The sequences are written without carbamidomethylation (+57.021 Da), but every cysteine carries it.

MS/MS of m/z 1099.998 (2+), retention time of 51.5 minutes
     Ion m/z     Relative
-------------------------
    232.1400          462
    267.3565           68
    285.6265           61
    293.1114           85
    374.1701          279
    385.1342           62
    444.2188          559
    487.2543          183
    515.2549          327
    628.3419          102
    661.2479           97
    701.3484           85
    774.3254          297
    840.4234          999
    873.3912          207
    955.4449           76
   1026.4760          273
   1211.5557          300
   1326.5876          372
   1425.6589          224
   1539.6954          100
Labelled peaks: y(2) +GR (232.1400), y(4) +PD (444.2188), y(5) +A (515.2549), y(6) +L (628.3419), y(8) +PD (840.4234), y(9) +D (955.4449), y(10) +A (1026.4760), y(12) +GQ (1211.5557), y(13) +D (1326.5876), y(14) +V (1425.6589), b(4) (385.1342), b(6) +FE (661.2479), b(7) +L (774.3254), b(8) +V (873.3912), internal-PFE (374.1701), internal-PFEL (487.2543), internal-PFELVD (701.3484)
Top candidate: GDDPFELVDGQADPDLAPDGR
Assignment confidence: 0.99
Modifications: none
Theoretical neutral mass: 2197.9764 Da
Protein: Phosphoglycerate mutase (RAM_31260, A0A9R0P1P7)
Species: Amycolatopsis mediterranei
Precursor neutral mass: 2197.981 Da
Order taken from the database: G1-P4, F5-E6, G10-Q11, P14-D15, P18-D19, G20-R21

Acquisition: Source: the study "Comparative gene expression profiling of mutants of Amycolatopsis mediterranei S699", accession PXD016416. Sampled organism(s): Amycolatopsis mediterranei S699. Experimental condition: material: cells. Proteins were cut into peptides with trypsin. The instrument in this experiment was Q Exactive.